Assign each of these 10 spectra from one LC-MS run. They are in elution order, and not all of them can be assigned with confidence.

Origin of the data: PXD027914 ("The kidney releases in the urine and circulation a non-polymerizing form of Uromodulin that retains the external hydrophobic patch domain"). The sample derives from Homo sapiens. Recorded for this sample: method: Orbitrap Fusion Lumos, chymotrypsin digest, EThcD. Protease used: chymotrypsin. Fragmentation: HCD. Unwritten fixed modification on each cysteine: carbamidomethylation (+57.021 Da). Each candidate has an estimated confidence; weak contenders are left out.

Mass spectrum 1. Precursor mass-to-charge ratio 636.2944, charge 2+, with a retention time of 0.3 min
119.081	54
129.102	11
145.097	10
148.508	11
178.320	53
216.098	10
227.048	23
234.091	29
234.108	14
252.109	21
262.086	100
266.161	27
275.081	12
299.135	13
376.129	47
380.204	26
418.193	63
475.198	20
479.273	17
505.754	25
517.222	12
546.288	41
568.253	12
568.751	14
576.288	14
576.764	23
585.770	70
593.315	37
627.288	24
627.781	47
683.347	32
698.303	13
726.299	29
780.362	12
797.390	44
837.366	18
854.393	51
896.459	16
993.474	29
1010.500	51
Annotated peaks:
  234.108 y2
  418.193 y4
  546.288 y5
  683.347 y6
  797.390 y7
  896.459 y8
  1010.500 y9
  505.754 y9(2+)
  585.770 y10(2+)
  262.086 b2
  376.129 b3
  475.198 b4
  726.299 b6
  854.393 b7
  576.764 b10(2+)
  216.098 y2-H2O
  780.362 y7-NH3
  993.474 y9-NH3
  837.366 b7-NH3
  568.253 b10-NH3(2+)
  234.091 a2
  698.303 a6
  627.288 precursor-H2O(2+)
  627.781 precursor-NH3(2+)
  252.109 internal NH
  266.161 internal HK
  275.081 internal CN
  299.135 internal PSN
  380.204 internal NHK
  479.273 internal VNHK
  568.751 b10-NH3(2+) iso1
Match: TCNVNHKPSNT (very high)
Modified residues: only the fixed ones
Monoisotopic mass: 1270.5724 Da
Intensity explained: 81%
From protein: Immunoglobulin heavy constant gamma 3 (IGHG3, P01860)
Location: 82-92

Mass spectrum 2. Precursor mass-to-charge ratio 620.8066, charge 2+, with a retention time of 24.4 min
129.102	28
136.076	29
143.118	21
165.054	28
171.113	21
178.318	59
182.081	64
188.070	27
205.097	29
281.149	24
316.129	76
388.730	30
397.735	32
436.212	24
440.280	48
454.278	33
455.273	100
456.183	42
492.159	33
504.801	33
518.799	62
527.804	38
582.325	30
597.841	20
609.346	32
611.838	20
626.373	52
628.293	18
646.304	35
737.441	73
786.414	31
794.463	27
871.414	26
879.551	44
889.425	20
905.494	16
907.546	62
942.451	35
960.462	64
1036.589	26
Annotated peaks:
  182.081 y1
  281.149 y2
  889.425 b8
  960.462 b9
  871.414 b8-H2O
  436.212 b8-H2O(2+)
  942.451 b9-H2O
  136.076 imm. Y
Match: NSLKTEDTAVY (high)
Modified residues: none
Monoisotopic mass: 1239.5983 Da
Intensity explained: 19%

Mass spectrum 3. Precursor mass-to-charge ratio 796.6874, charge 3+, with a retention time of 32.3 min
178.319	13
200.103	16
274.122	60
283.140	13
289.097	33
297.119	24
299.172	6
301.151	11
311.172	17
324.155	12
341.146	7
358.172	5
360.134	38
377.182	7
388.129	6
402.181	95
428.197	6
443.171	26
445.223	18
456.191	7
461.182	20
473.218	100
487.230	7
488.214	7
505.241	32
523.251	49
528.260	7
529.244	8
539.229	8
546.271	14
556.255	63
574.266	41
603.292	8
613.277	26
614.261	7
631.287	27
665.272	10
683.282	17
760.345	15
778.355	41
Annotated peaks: nothing assigned
Match: no peptide assigned

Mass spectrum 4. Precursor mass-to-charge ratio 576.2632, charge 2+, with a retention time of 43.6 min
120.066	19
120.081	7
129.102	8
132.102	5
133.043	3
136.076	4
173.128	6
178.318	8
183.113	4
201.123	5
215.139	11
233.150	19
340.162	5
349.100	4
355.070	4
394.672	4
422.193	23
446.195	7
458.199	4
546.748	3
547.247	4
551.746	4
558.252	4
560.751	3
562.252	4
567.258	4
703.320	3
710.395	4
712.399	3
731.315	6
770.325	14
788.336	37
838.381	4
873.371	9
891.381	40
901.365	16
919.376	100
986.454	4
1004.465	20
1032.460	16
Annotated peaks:
  120.066 y1
  233.150 y2
  458.199 b4
  731.315 b6
  788.336 b7
  394.672 b7(2+)
  919.376 b8
  1032.460 b9
  215.139 y2-H2O
  1004.465 y9-H2O
  770.325 b7-H2O
  901.365 b8-H2O
  703.320 a6
  891.381 a8
  567.258 precursor-H2O(2+)
  349.100 internal CGM
  133.043 imm. C(cam)
Match: EGDRLCGMLT (very high)
Modified residues: only the fixed ones
Monoisotopic mass: 1150.5111 Da
Intensity explained: 71%
From protein: IgGFc-binding protein (FCGBP, Q9Y6R7)
Location: 669-678

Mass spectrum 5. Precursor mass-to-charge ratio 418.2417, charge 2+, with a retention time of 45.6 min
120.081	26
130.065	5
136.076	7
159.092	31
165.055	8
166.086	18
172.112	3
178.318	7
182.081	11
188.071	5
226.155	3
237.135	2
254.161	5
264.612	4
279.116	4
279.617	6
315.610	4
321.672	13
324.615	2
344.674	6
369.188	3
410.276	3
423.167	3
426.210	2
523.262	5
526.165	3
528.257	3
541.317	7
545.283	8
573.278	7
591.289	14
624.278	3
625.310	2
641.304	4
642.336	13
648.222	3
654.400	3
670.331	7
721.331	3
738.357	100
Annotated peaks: nothing assigned
Match: none found

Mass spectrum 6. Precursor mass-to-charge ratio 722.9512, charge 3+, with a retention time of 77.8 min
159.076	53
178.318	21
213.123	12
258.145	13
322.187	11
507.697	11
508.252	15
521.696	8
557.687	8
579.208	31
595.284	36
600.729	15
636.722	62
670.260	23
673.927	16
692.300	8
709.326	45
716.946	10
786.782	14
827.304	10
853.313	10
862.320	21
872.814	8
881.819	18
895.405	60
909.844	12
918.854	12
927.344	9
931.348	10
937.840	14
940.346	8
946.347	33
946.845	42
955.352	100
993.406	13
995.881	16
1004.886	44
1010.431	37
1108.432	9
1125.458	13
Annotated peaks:
  322.187 y2
  508.252 y4
  595.284 y5
  709.326 y6
  895.405 y7
  1010.431 y8
  1125.458 y9
  955.352 y16(2+)
  1004.886 y17(2+)
  670.260 y17(3+)
  159.076 b2
  258.145 b3
  692.300 y6-NH3
  993.406 y8-NH3
  1108.432 y9-NH3
  946.347 y16-H2O(2+)
  946.845 y16-NH3(2+)
  995.881 y17-H2O(2+)
  716.946 precursor-H2O(3+)
Match: SAVGEASICEDDWNSGERF with a calcium ion in place of two protons (+37.947 Da) (unlocalised) (high)
From protein: Immunoglobulin heavy constant mu (IGHM, P01871)
Location: 283-301

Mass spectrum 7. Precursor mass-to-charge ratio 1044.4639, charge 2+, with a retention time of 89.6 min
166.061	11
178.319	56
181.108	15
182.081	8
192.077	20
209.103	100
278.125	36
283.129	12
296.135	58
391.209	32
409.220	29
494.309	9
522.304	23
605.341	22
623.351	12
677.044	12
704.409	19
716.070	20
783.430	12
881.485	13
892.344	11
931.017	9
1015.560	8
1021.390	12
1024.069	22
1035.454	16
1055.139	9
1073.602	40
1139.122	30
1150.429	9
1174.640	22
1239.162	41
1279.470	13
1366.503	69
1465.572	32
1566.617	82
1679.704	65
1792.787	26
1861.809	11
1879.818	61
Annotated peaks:
  182.081 y1
  283.129 y2
  892.344 y7
  1021.390 y8
  1150.429 y9
  1279.470 y10
  1366.503 y11
  1465.572 y12
  1566.617 y13
  1679.704 y14
  1792.787 y15
  1879.818 y16
  209.103 b2
  296.135 b3
  409.220 b4
  522.304 b5
  623.351 b6
  1861.809 y16-H2O
  278.125 b3-H2O
  391.209 b4-H2O
  605.341 b6-H2O
  704.409 b7-H2O
  181.108 a2
  494.309 a5
  1035.454 precursor-H2O(2+)
Match: AHSILTVSEEEWNTGETY with a sodium ion in place of a proton (+21.982 Da); the site is not settled (high)
From protein: Immunoglobulin heavy constant mu (IGHM, P01871)
Location: 394-411

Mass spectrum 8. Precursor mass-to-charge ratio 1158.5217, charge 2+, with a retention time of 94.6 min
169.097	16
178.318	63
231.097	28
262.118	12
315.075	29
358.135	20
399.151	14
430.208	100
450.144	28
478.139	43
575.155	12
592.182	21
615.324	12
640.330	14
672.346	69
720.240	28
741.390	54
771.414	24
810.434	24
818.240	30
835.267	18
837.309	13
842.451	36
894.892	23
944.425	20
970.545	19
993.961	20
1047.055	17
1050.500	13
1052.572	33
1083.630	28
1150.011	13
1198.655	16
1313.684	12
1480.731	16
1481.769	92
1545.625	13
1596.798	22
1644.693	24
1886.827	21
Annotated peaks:
  262.118 y2
  430.208 y4
  615.324 y6
  672.346 y7
  771.414 y8
  842.451 y9
  970.545 y10
  1083.630 y11
  1198.655 y12
  1313.684 y13
  1481.769 y15
  741.390 y15(2+)
  1596.798 y16
  315.075 b3
  478.139 b4
  592.182 b5
  720.240 b6
  835.267 b7
  1545.625 b14
  1644.693 b15
  1886.827 b18
  575.155 b5-NH3
  818.240 b7-NH3
  450.144 a4
  1150.011 precursor-NH3(2+)
  169.097 internal PA
  358.135 internal NQD
  399.151 internal DPAD
  640.330 internal PADDLK
Match: CGN[Ammonia-loss]YNQDPADDLKAVGGKPAGW (moderate)

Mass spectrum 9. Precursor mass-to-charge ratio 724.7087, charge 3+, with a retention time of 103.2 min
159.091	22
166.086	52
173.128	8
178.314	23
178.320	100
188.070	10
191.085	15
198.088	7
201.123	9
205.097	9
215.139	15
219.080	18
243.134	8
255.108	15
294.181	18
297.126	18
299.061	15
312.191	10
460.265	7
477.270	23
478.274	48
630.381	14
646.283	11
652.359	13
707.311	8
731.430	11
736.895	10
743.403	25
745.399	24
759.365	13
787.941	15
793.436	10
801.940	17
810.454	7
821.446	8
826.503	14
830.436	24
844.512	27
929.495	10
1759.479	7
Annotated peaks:
  166.086 y1
  297.126 y2
  630.381 b6
  731.430 b7
  844.512 b8
  652.359 b12(2+)
  745.399 b13(2+)
  801.940 b14(2+)
  312.191 b3-NH3
  826.503 b8-H2O
  821.446 b15-H2O(2+)
  159.091 imm. W
Match: KVTSTLTIKESDWLGQSMF isolated at M+1 (high)
Modified residues: none
Monoisotopic mass: 2170.0980 Da
Intensity explained: 32%
From protein: Immunoglobulin heavy constant mu (IGHM, P01871)
Location: 177-195

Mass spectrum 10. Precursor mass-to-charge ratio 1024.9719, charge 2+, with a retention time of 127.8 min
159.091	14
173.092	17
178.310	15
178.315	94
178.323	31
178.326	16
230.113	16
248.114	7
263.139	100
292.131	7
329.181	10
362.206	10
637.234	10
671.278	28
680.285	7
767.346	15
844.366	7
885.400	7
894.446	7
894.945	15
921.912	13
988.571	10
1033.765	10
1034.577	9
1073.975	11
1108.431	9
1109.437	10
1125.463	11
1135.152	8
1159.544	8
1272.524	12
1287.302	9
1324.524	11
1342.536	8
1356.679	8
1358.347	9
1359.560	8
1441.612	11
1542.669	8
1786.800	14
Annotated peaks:
  263.139 y2
  362.206 y3
  767.346 b6
  1125.463 b9
  1272.524 b10
  1359.560 b11
  680.285 b11(2+)
  844.366 b14(2+)
  1786.800 b15
  248.114 b2-H2O
  637.234 b5-NH3
  1108.431 b9-NH3
  1342.536 b11-NH3
  671.278 b11-H2O(2+)
  1441.612 b12-NH3
  230.113 internal TQ
  329.181 internal VTQ
  159.091 imm. W
  1109.437 b9-NH3 iso1
Match: QHWSDIQDN[Deamidated]FSVTQVPF (low); QHWSDIQ[Deamidated]DNFSVTQVPF (very low)
Too few site-determining ions to place the modification firmly.
From protein: Angiotensinogen (AGT, P01019)
Location: 311-327